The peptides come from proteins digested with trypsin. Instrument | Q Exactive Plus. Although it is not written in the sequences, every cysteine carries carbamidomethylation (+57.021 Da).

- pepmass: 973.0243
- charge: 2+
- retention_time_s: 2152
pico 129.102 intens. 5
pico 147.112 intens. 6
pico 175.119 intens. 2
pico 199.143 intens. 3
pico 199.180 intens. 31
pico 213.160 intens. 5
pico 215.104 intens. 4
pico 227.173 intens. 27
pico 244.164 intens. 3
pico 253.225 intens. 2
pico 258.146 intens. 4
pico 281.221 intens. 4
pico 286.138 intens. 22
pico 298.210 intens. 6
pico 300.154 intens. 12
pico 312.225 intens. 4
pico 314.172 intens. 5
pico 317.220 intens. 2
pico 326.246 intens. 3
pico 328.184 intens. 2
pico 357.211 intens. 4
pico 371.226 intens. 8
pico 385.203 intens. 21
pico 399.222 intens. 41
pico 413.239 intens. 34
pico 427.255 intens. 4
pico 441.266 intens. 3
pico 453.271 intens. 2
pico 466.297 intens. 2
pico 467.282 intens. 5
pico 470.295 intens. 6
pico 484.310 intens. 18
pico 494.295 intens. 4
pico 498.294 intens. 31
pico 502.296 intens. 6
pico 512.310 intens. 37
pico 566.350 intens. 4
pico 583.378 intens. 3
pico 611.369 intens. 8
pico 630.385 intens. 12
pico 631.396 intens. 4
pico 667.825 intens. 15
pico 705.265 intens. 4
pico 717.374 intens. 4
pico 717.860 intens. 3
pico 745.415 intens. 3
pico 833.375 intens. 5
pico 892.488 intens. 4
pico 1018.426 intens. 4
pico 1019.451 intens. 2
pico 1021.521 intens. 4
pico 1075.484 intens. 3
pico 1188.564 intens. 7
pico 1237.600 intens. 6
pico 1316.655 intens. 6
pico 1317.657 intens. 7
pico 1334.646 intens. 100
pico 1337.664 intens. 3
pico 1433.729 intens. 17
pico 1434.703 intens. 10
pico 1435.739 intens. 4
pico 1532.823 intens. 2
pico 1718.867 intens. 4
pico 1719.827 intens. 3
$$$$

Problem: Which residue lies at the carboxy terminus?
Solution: Lysine (K).

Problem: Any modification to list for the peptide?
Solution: No, there is none to report.

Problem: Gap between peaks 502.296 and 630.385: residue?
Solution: The residue matching the gap of 128.089 is lysine (K), residue mass 128.095.

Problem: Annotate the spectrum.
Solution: 1334.646 [y12+], 399.222 [internal IADV], 512.310 [b5+], 413.239 [b4+], 199.180 [a2+], 227.173 [b2+], 286.138 [internal ADV], 385.203 [internal ADVV], 484.310 [a5+], 1433.729 [y13+], 667.825 [y12++], 630.385 [y6+], 300.154 [internal IAD], 611.369 [b6+], 371.226 [y4-NH3+], 1317.657 [y12-NH3+], 298.210 [b3+], 1237.600 [y11+], 1316.655 [y12-H2O+], 147.112 [y1+], 502.296 [y5+], 314.172 [internal DVV], 129.102 [y1-H2O+], 215.104 [internal DV], 1021.521 [y9+], 892.488 [y8+], 717.374 [y13++], 1718.867 [y16+], 705.265 [internal PSEEFD], 494.295 [b5-H2O+], 199.143 [internal VV], 583.378 [a6+], 745.415 [y7+], 317.220 [y3+], 1532.823 [y14+]

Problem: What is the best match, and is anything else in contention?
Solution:
1. IIADVVPSEEFDKNAGIK [99%]

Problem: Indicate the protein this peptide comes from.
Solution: ATP-dependent Clp protease proteolytic subunit-related protein 3, chloroplastic (CLPR3, Q8L770), residues 310 to 327 (not unique: other genes encoding it, 4).